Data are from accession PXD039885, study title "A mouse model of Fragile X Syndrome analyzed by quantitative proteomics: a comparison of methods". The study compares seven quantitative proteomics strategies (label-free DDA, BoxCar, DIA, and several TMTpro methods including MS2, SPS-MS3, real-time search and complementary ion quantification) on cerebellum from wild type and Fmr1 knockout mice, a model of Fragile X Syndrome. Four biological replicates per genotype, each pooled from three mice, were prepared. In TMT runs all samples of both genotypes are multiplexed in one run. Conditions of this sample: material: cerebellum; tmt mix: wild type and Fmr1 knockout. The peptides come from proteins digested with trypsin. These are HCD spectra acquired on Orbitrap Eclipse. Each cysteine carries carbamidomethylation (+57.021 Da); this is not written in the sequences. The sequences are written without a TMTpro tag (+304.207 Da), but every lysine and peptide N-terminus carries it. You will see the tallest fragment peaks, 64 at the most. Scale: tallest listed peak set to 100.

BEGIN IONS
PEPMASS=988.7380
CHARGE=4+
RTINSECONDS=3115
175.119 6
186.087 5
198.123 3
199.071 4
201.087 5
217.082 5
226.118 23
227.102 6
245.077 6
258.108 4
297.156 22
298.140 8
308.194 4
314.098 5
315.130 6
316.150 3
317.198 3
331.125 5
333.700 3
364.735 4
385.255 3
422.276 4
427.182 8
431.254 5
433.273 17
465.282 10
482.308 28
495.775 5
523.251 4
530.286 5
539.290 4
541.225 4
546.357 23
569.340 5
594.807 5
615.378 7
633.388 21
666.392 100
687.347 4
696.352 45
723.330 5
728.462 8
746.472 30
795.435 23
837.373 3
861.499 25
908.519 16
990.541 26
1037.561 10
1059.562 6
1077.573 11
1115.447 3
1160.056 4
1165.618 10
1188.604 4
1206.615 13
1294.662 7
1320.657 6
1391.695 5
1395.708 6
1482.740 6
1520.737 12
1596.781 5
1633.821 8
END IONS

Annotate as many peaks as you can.
y1 +R 175.119 | y3 +PL 385.255 | y4 +P 482.308 | y5 +S 569.340 | y6 +P 666.392 | y6^2 333.700 | y7 +E 795.435 | y8 +L 908.519 | y9 +E 1037.561 | y10 +Q 1165.618 | y11 +E 1294.662 | y12 +T 1395.708 | y13 +S 1482.740 | y14 +N 1596.781 | y21^2 1160.056 | b1 +Q 433.273 | b2 +I 546.357 | b3 +S 633.388 | b4 +I 746.472 | b5 +D 861.499 | b6 +E 990.541 | b7 +S 1077.573 | b8 +E 1206.615 | b9 +N 1320.657 | b10 +A 1391.695 | b11 +E 1520.737 | b12 +L 1633.821 | y4-NH3 465.282 | b3-H2O 615.378 | b4-H2O 728.462 | b7-H2O 1059.562 | b8-H2O 1188.604 | internal NA 186.087 | internal PQ-CO 198.123 | internal ES-H2O 199.071 | internal AE 201.087 | internal ES 217.082 | internal PQ 226.118 | internal PE 227.102 | internal DE 245.077 | internal EQ 258.108 | internal PQA 297.156 | internal APE 298.140 | internal PPL 308.194 | internal ENA 315.130 | internal SID 316.150 | internal SEN 331.125 | internal PEAE 427.182 | internal PQAPE 523.251 | internal PEAEN 541.225

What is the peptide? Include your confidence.
QISIDESENAELPQAPEAENSTEQELEPSPPLR
Estimated confidence: secure

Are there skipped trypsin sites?
None present.

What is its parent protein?
Inositol 1,4,5-trisphosphate-gated calcium channel ITPR1 (Itpr1, P11881), residues 1692 to 1724.